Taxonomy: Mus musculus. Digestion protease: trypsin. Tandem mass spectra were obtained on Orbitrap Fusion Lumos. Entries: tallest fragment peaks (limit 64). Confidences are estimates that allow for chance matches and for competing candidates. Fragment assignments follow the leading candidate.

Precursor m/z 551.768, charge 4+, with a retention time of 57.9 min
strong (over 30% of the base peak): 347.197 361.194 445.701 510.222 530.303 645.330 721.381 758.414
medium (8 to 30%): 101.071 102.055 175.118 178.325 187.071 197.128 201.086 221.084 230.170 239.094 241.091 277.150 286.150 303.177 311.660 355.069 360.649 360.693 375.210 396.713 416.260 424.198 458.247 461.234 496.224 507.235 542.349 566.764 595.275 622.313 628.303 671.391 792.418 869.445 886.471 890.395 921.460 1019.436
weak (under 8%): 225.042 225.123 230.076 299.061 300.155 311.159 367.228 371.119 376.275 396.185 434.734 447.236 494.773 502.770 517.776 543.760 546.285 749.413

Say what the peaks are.
101.071: immonium Q; 102.055: immonium E; 175.118: y1; 187.071: internal-AD; 201.086: internal-AE; 230.076: internal-DN; 230.170: cleaved tag; 277.150: b3(2+); 286.150: y2-NH3; 300.155: internal-VAE; 303.177: y2; 311.660: b4-H3PO4(2+); 360.649: b4(2+); 361.194: b5-H3PO4(2+); 367.228: b1; 396.713: b6-H3PO4(2+); 416.260: y3; 434.734: y7-H2O(2+); 445.701: b6(2+); 461.234: b7-H3PO4(2+); 510.222: b7(2+); 517.776: b8-H3PO4(2+); 530.303: y4; 546.285: b9-H3PO4(2+); 566.764: b8(2+); 595.275: b9(2+); 622.313: b4-H3PO4; 628.303: y5-NH3; 645.330: y5; 721.381: b5-H3PO4; 758.414: y6; 792.418: b6-H3PO4; 869.445: y7-NH3; 886.471: y7; 890.395: b6; 921.460: b7-H3PO4; 1019.436: b7

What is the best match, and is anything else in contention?
- (tmt)-HADS(ph)VAELGEQIDNLQR | 99%

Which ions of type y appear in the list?
y1, y2, y3, y4, y5, y6 and y7.